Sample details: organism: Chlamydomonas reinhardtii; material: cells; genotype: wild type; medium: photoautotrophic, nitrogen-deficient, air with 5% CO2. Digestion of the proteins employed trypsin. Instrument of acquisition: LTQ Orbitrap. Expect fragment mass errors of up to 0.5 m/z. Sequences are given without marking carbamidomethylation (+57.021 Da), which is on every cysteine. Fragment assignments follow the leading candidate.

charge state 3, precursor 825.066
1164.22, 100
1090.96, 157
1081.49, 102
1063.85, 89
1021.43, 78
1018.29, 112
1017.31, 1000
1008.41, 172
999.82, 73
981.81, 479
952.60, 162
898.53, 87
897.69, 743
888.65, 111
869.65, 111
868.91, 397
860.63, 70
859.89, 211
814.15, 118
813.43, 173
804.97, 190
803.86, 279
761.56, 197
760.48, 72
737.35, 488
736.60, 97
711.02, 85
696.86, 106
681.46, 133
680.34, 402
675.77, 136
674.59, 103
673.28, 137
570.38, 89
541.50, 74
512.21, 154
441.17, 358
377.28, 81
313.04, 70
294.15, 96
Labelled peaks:
y2 +M[+15.9949]K: 294.15
y3 +M[+15.9949]: 441.17
y4 +A: 512.21
y6 +PA: 680.34
y7 +G: 737.35
y10 +ESQ: 1081.49
y10²⁺: 541.50
y17²⁺: 952.60
y18³⁺ +L: 673.28
b5: 570.38
b9: 1021.43
b12²⁺ +EEL: 696.86
b13²⁺ +E: 761.56
b15²⁺ +SQ: 868.91
b16²⁺ +G: 897.69
b18²⁺ +PA: 981.81
b19²⁺ +A: 1017.31
b20²⁺ +M[+15.9949]: 1090.96
b21²⁺ +M[+15.9949]: 1164.22
y16²⁺ or b16-H2O²⁺: 888.65
y6 isotope: 681.46
Proposed sequence: DDPELKPILEELESQGPAAM[+15.9949]M[+15.9949]K
Reliability: confident
Matched intensity: 70%
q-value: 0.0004
Observed mass: 2472.176 Da
Stretches of unproven order: D1-E4, K6-L9, E10-L12, S14-Q15, P17-A18